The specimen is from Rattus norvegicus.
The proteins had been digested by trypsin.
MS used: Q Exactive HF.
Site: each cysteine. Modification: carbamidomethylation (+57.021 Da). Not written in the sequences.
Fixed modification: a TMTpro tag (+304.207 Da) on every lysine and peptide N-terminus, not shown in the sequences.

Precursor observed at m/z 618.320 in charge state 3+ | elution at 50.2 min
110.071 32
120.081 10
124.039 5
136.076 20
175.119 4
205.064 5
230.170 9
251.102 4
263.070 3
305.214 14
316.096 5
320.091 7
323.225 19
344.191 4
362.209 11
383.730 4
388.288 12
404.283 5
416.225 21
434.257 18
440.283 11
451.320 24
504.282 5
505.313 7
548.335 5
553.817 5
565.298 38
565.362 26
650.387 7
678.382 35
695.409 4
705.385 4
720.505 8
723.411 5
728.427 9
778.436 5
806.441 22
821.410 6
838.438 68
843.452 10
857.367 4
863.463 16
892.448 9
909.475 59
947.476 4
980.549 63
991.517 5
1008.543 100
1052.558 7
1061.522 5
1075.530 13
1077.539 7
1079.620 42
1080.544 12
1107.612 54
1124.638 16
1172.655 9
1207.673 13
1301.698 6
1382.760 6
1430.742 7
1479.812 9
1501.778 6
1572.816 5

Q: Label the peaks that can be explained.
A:
451.320,y1
565.362,y2
728.427,y3
843.452,y4
434.257,b1
565.298,b2
678.382,b3
806.441,b4
863.463,b5
548.335,y2-NH3
1061.522,b7-CH4SO
650.387,a3
320.091,int GM[Oxidation]D
136.076,imm Y
305.214,tag ion

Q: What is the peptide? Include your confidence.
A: EMLQGM[Oxidation]DYNK
Reliability: firm

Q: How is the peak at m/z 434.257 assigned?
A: The ion at m/z 434.257 is b1, corresponding to the first residue (E), charge 1+.

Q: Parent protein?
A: Diacylglycerol kinase gamma (Dgkg, P49620), residues 224 to 233.

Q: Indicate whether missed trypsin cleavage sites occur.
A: None.

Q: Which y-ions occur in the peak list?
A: y1, y2, y3 and y4.